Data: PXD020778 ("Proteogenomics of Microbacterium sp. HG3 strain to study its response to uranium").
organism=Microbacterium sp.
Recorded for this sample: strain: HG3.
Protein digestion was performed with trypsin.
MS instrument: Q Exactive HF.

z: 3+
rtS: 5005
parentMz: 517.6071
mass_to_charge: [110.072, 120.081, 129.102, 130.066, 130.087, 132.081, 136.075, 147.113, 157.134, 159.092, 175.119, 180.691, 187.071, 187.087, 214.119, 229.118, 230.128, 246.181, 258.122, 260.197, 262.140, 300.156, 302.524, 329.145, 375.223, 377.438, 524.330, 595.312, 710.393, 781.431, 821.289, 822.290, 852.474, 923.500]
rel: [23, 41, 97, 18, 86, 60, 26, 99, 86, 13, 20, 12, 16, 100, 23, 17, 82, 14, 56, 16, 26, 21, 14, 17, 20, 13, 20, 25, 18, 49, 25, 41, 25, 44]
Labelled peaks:
175.119 y1 +R
524.330 y4 +HVL
710.393 y6 +AD
781.431 y7 +A
852.474 y8 +A
923.500 y9 +A
258.122 b2 +AW
230.128 a2
214.119 int(AAA)
300.156 int(IDA)
329.145 int(DAAA)
110.072 imm(H)
159.092 imm(W)
First choice: AWIDAAAAAADHVLR, 99%
Error: -0.4 ppm | Intensity explained: 33% | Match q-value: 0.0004 | Precursor neutral mass: 1549.799 Da